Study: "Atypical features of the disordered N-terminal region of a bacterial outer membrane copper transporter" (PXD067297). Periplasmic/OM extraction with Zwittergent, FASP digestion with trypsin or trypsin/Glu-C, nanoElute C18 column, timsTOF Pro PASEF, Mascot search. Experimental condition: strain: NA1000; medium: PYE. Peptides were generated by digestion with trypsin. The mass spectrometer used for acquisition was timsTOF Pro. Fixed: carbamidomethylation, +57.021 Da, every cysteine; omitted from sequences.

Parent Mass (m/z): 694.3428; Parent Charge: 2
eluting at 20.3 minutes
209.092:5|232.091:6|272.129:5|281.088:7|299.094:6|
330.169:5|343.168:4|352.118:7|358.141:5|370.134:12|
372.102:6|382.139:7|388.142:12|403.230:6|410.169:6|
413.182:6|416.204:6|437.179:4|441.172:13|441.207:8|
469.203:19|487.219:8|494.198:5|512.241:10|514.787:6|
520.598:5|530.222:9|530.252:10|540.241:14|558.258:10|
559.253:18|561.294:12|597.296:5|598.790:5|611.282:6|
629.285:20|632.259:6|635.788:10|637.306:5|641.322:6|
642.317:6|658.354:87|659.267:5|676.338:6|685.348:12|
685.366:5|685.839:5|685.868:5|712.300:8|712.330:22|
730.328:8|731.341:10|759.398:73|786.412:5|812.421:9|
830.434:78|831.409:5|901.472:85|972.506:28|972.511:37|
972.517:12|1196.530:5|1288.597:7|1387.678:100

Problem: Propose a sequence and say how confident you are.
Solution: VGDGSAAATPGTLDR
Probability: 99%

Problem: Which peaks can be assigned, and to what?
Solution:
* 272.129 = b3
* 403.230 = y3
* 469.203 = b6-18
* 487.219 = b6
* 540.241 = b7-18
* 558.258 = b7
* 561.294 = y5
* 611.282 = b8-18
* 629.285 = b8
* 641.322 = y6-17
* 658.354 = y6
* 685.348 = precursor-18^2
* 685.839 = precursor-17^2
* 712.330 = b9-18
* 730.328 = b9
* 759.398 = y7
* 812.421 = y8-18
* 830.434 = y8
* 901.472 = y9
* 972.511 = y10
* 1288.597 = y14
* 1387.678 = precursor

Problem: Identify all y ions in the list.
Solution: y3, y5, y6, y7, y8, y9, y10 and y14.

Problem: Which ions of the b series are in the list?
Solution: b3, b6, b7, b8 and b9.

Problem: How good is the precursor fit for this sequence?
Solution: That is an error of -2.1 ppm, since the calculated m/z is 694.3442.